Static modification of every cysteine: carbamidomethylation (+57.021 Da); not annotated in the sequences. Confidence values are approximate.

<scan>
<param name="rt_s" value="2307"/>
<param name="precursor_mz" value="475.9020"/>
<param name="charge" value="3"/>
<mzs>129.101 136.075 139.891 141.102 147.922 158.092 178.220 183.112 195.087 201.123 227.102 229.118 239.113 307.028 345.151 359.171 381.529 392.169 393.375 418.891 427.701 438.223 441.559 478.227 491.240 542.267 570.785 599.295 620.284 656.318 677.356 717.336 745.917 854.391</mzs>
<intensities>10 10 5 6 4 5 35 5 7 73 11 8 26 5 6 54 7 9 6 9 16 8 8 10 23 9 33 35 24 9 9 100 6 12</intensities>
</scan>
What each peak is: y_1-NH3 158.092, a_2 201.123, int. PE 227.102, b_2 229.118, int. TH 239.113, y_6²⁺ 359.171, y_3 392.169, y_7²⁺ 427.701, y_8²⁺ 478.227, y_4 491.240, y_9²⁺ 599.295, y_5 620.284, y_6 717.336, y_7 854.391
Leading candidate: DLK[GG]THPEVCGR
Estimated probability: 0.99
Next best: none close
PTMs: a diglycine remnant of ubiquitin on K3
Chemical formula: C58H96N20O20S
Mass error: +0.8 ppm
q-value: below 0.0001
Source protein: TRAF-type zinc finger domain-containing protein 1 (TRAFD1, O14545)
Observed mass: 1424.684 Da
Stretches of unproven order: D1-L2, C9-R11

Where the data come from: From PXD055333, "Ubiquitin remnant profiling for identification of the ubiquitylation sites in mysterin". Species: Homo sapiens. Sample details: strain: HEK293T; material: cells; genotype: mysterin ATPase mutant (K2426A/K2775A) overexpression; extract: K-ε-GG ubiquitin remnant peptide enrichment. Proteolysis: trypsin. Spectra from Orbitrap Fusion Lumos, fragmentation method HCD.